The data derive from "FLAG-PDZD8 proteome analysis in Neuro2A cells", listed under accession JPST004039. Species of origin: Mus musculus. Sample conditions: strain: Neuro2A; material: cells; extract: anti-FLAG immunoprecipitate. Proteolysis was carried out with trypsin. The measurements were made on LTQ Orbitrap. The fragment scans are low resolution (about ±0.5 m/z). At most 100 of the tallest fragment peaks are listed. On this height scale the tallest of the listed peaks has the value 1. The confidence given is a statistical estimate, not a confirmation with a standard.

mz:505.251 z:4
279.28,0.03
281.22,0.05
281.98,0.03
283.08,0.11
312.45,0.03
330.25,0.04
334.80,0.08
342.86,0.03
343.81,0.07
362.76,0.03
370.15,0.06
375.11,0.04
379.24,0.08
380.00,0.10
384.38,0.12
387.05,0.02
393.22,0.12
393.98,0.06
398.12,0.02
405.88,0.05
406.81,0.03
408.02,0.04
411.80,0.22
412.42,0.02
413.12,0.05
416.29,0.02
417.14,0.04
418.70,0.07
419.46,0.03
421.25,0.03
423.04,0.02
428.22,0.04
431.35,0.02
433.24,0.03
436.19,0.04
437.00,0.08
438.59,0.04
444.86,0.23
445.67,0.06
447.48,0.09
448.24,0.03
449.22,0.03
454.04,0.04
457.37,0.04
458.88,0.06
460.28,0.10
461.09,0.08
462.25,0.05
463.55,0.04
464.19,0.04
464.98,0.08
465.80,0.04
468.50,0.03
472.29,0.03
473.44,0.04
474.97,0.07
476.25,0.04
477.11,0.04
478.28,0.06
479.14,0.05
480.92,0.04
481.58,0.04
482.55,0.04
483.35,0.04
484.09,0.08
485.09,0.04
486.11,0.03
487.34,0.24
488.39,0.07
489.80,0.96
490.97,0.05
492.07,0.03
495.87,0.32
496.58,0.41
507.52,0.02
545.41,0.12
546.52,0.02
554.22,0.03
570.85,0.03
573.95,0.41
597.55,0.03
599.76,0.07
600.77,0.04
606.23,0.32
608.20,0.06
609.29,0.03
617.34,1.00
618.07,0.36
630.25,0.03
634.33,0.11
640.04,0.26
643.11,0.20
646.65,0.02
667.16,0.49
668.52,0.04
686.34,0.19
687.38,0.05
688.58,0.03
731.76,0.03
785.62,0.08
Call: TTRTPEVSGYTYEKTER
Reliability: 99%
Modified residues: none
Intensity explained: 32%
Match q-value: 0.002
Protein: Microtubule-associated protein 1B (Map1b, P14873)
Taxon: Mus musculus
Residues the ladder does not order: R3-T4, P5-E6, Y10-R17
Annotation:
y8 2+ 545.41
y9 2+ 573.95
y10 2+ 617.34
y11 2+ 667.16
y15 3+ 606.23
y16 3+ 640.04
b4 460.28
b6 686.34
b7 2+ 393.22
b8 2+ 437.00
b6 M+1 687.38